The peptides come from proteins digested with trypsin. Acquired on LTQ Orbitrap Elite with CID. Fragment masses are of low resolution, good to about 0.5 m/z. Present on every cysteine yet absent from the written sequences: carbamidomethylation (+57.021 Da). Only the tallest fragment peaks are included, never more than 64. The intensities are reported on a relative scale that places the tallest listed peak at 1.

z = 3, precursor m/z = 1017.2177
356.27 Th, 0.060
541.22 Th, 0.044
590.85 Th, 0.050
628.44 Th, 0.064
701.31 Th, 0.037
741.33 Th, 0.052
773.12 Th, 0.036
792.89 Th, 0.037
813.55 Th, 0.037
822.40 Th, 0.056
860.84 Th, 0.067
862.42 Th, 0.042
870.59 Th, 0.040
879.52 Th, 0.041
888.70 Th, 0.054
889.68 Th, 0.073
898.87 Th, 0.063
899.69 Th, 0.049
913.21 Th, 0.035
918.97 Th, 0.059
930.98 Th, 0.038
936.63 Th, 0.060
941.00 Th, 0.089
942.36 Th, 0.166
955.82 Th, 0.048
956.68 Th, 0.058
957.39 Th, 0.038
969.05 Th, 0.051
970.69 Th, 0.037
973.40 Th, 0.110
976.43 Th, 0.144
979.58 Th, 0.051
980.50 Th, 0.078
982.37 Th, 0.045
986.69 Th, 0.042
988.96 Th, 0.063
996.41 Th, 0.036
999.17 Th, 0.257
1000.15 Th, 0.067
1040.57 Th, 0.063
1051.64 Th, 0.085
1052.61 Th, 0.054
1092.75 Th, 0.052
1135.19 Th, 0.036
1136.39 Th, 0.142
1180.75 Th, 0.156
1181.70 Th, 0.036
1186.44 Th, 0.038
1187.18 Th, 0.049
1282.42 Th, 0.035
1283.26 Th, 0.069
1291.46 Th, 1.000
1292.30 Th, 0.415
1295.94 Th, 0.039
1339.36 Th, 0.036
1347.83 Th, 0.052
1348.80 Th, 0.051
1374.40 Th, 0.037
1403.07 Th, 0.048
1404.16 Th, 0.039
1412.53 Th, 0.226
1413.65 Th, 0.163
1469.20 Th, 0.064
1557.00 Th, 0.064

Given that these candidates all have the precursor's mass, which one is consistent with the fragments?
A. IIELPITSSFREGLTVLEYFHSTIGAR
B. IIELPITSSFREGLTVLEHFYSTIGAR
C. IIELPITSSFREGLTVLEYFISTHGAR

Which one? C, IIELPITSSFREGLTVLEYFISTHGAR. Matched ions (b and y): 16 for A, 14 for B and 18 for C.

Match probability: 99%
Fragment matches: 356.27 is b3+ | 590.85 is y10++ | 628.44 is y6+ | 936.63 is b9-H2O+ | 1051.64 is y9+ | 1052.61 is y9+ iso1 | 1180.75 is y10+ | 1181.70 is y10+ iso1 | 1186.44 is y21++ | 1291.46 is y23++ | 1347.83 is y24++ | 1374.40 is b24++ | 1412.53 is y25++ | 1557.00 is b14+